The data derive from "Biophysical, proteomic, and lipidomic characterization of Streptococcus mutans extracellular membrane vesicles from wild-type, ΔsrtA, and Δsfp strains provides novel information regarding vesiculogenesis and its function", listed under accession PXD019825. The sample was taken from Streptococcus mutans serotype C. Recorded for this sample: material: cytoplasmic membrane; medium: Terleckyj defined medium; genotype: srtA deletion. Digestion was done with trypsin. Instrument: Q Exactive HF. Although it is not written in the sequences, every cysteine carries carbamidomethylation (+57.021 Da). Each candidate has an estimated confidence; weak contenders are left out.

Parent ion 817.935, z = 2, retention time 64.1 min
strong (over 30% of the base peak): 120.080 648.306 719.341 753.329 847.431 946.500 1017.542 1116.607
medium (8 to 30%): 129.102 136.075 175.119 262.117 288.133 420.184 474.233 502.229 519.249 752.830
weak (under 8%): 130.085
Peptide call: GTFNVVAVKAPGFGDR [99%]
Mods: none
Molecular formula: C74H115N21O21
Theoretical neutral mass: 1633.8576 Da
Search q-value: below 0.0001
Source protein: Chaperonin GroEL (groEL, Q8CWW6)
Location: 267-282
Taxon: Streptococcus mutans
Precursor neutral mass: 1633.855 Da
Marked peaks: 1116.607 (y11), 1017.542 (y10), 847.431 (y8), 719.341 (y7), 648.306 (y6), 120.080 (imm(F)), 946.500 (y9), 175.119 (y1), 519.249 (b5), 262.117 (int(FN)), 502.229 (b5-NH3), 420.184 (b4), 288.133 (b3-H2O)